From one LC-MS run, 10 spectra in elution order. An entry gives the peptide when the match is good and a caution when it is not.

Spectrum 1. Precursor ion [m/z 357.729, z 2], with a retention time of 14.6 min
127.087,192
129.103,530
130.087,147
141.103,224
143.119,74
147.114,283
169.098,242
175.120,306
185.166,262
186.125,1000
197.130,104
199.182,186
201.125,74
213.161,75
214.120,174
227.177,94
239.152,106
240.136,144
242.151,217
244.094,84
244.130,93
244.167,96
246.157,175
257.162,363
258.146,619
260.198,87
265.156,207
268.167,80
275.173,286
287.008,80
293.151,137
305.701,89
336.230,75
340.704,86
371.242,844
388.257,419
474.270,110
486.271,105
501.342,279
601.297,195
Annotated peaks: y1-H2O = 129.103; y4 = 388.257; y1 = 147.114; a2 = 185.166; y1-NH3 = 130.087; y2 = 260.198; b2 = 213.161
Proposed peptide: LVNAGIK (prob. 45%); or something unlisted (prob. 55%)

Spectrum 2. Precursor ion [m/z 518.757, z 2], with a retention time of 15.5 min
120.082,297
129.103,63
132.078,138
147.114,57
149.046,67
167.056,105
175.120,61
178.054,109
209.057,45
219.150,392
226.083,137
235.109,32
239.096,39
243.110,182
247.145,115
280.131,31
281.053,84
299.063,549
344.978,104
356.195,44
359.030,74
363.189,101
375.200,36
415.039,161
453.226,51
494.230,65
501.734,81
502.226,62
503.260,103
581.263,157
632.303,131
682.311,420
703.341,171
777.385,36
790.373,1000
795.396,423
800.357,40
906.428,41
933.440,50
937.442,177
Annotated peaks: y7 = 790.373; a2 = 219.150; Imm-F = 120.082; y8 = 937.442; y6 = 703.341; y5 = 632.303; b2 = 247.145; y4 = 503.260; y1 = 175.120; y3 = 375.200; internal FS = 235.109
Proposed peptide: VFSAEQAER (prob. 99%)
Calculated monoisotopic mass: 1035.4985 Da
Backbone bonds with an ion: 7 of 8
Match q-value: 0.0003
From protein: Pyruvate, phosphate dikinase (ppsA, Q1Q177)

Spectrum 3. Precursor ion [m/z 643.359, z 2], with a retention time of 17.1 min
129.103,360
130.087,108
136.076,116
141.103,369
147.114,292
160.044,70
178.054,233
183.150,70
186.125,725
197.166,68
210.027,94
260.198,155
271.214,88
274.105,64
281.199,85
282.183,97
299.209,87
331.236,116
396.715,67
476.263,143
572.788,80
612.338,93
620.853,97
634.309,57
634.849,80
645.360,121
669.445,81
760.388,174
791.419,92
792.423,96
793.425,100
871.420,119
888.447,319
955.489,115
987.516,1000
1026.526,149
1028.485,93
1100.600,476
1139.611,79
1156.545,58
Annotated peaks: y9 = 987.516; b1 = 186.125; y10 = 1100.600; y1-H2O = 129.103; y8 = 888.447; y1 = 147.114; y7 = 760.388; y2 = 260.198; b9 = 1026.526; y6 = 645.360; y8-NH3 = 871.420; y3 = 331.236; b8 = 955.489; y1-NH3 = 130.087; b2-NH3 = 282.183; a2 = 271.214; b2 = 299.209; b2-H2O = 281.199; prec-NH3(2+) = 634.849; b10 = 1139.611
Proposed peptide: (cam)-KLVQDNAEALK (prob. 80%); or K(cam)LVQDNAEALK (prob. 10%)
Positional isomers that this scan does not fully resolve.
From protein: Small ribosomal subunit protein uS4 (rpsD, A0A2C9CID0)

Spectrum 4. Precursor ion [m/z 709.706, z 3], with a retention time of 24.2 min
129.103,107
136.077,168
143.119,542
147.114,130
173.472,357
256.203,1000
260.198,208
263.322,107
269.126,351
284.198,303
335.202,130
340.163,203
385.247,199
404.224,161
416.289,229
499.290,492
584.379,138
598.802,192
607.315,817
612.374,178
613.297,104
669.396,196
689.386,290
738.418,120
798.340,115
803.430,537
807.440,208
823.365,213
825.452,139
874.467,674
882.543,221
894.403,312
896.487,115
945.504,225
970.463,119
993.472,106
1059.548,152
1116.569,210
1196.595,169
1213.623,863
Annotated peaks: a2 = 256.203; y13 = 1213.623; y13(2+) = 607.315; y9 = 874.467; a1 = 143.119; y8 = 803.430; b5 = 499.290; internal PGN = 269.126; b2 = 284.198; y7 = 689.386; y4 = 416.289; y10 = 945.504; y12 = 1116.569; y2 = 260.198; internal APGN = 340.163; b3 = 385.247; b7 = 669.396; y13-NH3(2+) = 598.802; b6 = 612.374; y13-NH3 = 1196.595; y11 = 1059.548; b9-H2O = 825.452; a6 = 584.379; y1 = 147.114; b8-H2O = 738.418; b10-H2O = 896.487; y1-H2O = 129.103
Proposed peptide: (cam)-LITGGLGSSAPGNAANGTDGVLK (prob. 70%); or something unlisted (prob. 30%)

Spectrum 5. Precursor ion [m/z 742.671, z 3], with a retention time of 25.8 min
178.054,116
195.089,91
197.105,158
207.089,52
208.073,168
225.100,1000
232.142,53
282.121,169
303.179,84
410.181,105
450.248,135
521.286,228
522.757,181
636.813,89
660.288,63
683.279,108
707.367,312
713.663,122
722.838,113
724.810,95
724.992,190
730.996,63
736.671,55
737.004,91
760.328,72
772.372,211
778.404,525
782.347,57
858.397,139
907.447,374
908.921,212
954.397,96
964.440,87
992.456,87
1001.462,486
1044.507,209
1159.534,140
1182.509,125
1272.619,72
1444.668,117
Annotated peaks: b2 = 225.100; y7 = 778.404; y19(2+) = 1001.462; y8 = 907.447; y6 = 707.367; y5 = 521.286; y17(2+) = 908.921; y14(2+) = 772.372; y9 = 1044.507; y9(2+) = 522.757; b3 = 282.121; a2 = 197.105; y10 = 1159.534; y16(2+) = 858.397; y4 = 450.248; b12 = 1182.509; y20(3+) = 713.663; y13 = 1444.668; y13(2+) = 722.838; b7 = 683.279; b4 = 410.181; b10 = 954.397; b14(2+) = 724.810; internal HG = 195.089; prec-NH3(3+) = 737.004; y11(2+) = 636.813; y18-NH3(2+) = 964.440; y19-H2O(2+) = 992.456; y3 = 303.179; y11 = 1272.619; b15(2+) = 760.328; b13(2+) = 660.288; b8 = 782.347; prec-H2O(3+) = 736.671; y2 = 232.142; b2-H2O = 207.089
Proposed peptide: SHGQTGDVGDLDHEAWAFAGR (prob. 99%)
Calculated monoisotopic mass: 2224.9886 Da
Backbone bonds with an ion: 17 of 20
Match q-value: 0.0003

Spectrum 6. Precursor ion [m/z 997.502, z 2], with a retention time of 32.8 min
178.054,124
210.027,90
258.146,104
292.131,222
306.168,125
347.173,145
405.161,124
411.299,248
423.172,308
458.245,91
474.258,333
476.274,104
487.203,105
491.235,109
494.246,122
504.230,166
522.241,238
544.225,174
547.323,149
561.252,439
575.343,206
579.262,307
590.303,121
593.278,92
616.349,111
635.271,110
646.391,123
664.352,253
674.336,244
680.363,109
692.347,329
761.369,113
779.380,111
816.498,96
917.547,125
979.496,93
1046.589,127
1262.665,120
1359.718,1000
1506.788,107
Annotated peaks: y13 = 1359.718; internal PSEET = 544.225; y5 = 547.323; y10 = 1046.589; y9 = 917.547; y6 = 646.391; y12 = 1262.665; y13(2+) = 680.363; y14 = 1506.788; internal GLS = 258.146; y8 = 816.498
Proposed peptide: NGLSDFPSEETGIVGTLTR isolated at M+1 (prob. 65%); or N(deam)GLSDFPSEETGIVGTLTR (prob. 20%)
The 1 Da shift has two readings: isotope or deamidation.

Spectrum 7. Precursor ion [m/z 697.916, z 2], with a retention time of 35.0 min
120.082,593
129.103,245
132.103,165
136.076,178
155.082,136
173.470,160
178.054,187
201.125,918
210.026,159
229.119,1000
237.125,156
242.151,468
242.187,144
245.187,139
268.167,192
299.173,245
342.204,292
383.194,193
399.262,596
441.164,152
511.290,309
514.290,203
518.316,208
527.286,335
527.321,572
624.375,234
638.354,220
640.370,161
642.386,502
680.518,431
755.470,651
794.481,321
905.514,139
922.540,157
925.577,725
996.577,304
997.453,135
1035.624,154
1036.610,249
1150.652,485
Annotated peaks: b2 = 229.119; a2 = 201.125; y9 = 925.577; y7 = 755.470; y4 = 399.262; y10(2+) = 527.321; y6 = 642.386; b11 = 1150.652; internal LQ = 242.151; b5 = 527.286; b9 = 996.577; b3 = 342.204; y10-NH3 = 1036.610; internal LQG = 299.173; y6-H2O = 624.375; y10-H2O(2+) = 518.316; y5 = 514.290; internal DPGL = 383.194; internal PGL = 268.167; y1 = 132.103; b6 = 640.370; y10-H2O = 1035.624; internal IK = 242.187; y2 = 245.187; internal PG = 155.082
Proposed peptide: DILQGIIKDPGLL (prob. 99%)
Calculated monoisotopic mass: 1393.8181 Da
Backbone bonds with an ion: 10 of 12
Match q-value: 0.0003

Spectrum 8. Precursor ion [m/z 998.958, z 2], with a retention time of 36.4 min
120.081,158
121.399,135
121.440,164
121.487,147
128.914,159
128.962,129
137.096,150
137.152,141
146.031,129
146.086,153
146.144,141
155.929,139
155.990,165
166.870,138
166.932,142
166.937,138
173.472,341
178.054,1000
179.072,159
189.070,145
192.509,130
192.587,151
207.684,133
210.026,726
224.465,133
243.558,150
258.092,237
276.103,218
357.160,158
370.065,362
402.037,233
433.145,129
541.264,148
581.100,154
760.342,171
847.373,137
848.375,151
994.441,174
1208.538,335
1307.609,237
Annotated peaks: y12 = 1208.538; b3-H2O = 258.092; y13 = 1307.609; b3 = 276.103; y10 = 994.441; y8 = 760.342; Imm-F = 120.081; b4-H2O = 357.160; b2 = 189.070; y9 = 847.373
Proposed peptide: GMSVSDLVDVFSHSGAFNAG (prob. 90%)
Calculated monoisotopic mass: 1995.8996 Da
Backbone bonds with an ion: 7 of 19
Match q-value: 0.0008
From protein: Deoxyhypusine synthase-like protein (dys-1, Q1Q3T5)

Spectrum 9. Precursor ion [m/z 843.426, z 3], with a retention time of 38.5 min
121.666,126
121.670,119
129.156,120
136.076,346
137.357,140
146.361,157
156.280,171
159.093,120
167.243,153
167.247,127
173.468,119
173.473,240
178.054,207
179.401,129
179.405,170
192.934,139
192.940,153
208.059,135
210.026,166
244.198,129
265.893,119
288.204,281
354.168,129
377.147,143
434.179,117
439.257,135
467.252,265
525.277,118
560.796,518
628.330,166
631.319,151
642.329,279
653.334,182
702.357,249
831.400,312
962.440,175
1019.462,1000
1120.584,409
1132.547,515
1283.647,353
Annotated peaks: y9 = 1019.462; b11(2+) = 560.796; y10 = 1132.547; b11 = 1120.584; b12 = 1283.647; Imm-Y = 136.076; y7 = 831.400; y2 = 288.204; b12(2+) = 642.329; y6 = 702.357; y8 = 962.440; y5 = 631.319; b10(2+) = 525.277
Proposed peptide: TPLLGHEGPFAYILGMEANNDIR (prob. 90%)
Calculated monoisotopic mass: 2527.2529 Da
Backbone bonds with an ion: 10 of 22
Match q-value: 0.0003
From protein: Putative cytochrome b6 (qcrB, Q1Q5P0)

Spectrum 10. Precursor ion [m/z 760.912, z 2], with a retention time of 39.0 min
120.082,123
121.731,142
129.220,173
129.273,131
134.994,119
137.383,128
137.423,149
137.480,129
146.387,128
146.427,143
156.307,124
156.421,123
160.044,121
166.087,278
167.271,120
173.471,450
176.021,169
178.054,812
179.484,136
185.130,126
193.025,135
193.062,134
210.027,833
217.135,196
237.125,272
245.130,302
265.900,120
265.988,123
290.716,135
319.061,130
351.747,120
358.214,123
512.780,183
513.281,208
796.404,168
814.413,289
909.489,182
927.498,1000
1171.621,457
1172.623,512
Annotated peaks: b8 = 927.498; b10 iso1 = 1172.623; b10 = 1171.621; b7 = 814.413; y1 = 166.087; y2 = 237.125; b9(2+) iso1 = 513.281; b9(2+) = 512.780; b8-H2O = 909.489; b7-H2O = 796.404; internal LPF = 358.214; Imm-F = 120.082
Proposed peptide: EGIHLTYLPFIAF (prob. 99%)
Calculated monoisotopic mass: 1519.8075 Da
Backbone bonds with an ion: 6 of 12
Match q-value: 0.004
From protein: Dihydrolipoamide acetyltransferase component of pyruvate dehydrogenase complex (sucB, Q1Q664)

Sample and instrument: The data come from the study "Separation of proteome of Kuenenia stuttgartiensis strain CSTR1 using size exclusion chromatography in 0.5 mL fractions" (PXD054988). Species: Candidatus Kuenenia stuttgartensis. The sample: run type: fraction series; strain: CSTR1; material: cell extract; extract: size exclusion fraction F3 (0.5 mL); fraction: F3. The enzyme used for digestion was trypsin. Spectra from Orbitrap Fusion, fragmentation method HCD.